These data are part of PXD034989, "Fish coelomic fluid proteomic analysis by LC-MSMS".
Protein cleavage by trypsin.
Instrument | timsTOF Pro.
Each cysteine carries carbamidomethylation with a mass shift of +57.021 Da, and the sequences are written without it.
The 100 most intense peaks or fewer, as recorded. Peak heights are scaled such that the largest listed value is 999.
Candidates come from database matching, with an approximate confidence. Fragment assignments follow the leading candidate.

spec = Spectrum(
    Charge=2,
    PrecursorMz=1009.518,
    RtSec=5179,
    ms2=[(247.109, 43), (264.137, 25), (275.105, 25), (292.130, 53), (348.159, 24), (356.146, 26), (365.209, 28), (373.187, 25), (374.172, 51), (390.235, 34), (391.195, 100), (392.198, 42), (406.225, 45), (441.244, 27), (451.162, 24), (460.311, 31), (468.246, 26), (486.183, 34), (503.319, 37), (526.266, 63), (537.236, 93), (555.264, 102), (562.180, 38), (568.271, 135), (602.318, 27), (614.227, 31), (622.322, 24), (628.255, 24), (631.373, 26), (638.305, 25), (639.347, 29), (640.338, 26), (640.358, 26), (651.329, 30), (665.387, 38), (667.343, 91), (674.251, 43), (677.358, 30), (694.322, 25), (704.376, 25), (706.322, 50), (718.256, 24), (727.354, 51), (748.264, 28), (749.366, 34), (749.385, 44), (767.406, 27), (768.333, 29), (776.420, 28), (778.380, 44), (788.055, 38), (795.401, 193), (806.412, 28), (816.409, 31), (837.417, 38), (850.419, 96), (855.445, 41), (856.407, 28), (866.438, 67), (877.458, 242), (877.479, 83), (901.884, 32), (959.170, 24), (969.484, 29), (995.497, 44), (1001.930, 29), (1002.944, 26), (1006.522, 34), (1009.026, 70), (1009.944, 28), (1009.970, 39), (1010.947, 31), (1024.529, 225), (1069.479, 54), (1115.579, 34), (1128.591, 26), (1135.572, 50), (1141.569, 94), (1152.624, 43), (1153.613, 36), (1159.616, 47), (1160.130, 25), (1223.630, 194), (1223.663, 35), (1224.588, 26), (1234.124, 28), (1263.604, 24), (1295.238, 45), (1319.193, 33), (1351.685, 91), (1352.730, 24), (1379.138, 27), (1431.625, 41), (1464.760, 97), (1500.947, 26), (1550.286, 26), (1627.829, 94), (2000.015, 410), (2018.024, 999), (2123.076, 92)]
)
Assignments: 665.387 (y5); 877.458 (y7); 1024.529 (y8); 1223.630 (y10); 1351.685 (y11); 1464.760 (y12); 1627.829 (y13); 292.130 (b2); 391.195 (b3); 667.343 (b5); 795.401 (b6); 866.438 (b7); 1141.569 (b9); 1006.522 (y8-H2O); 1135.572 (y9-NH3); 855.445 (y14-NH3^2); 275.105 (b2-NH3); 373.187 (b3-H2O); 374.172 (b3-NH3); 537.236 (b4-NH3); 778.380 (b6-NH3); 264.137 (a2); 639.347 (a5); 767.406 (a6); 2018.024 (parent); 390.235 (internal-YLL); 441.244 (internal-LQAQ); 602.318 (internal-PDYLL); 392.198 (b3 M+1)
Interpretation: QYVYLQAQFPDYLLEK
Certainty: high, 99%
Molecular formula: C97H140N20O27
Calculated monoisotopic mass: 2017.0197 Da
Matched intensity: 51%
Bond coverage: 9 of 15
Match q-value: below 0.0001
Observed mass: 2017.021 Da
Order taken from the database: Q1-Y2, P10-D11, Y12-K16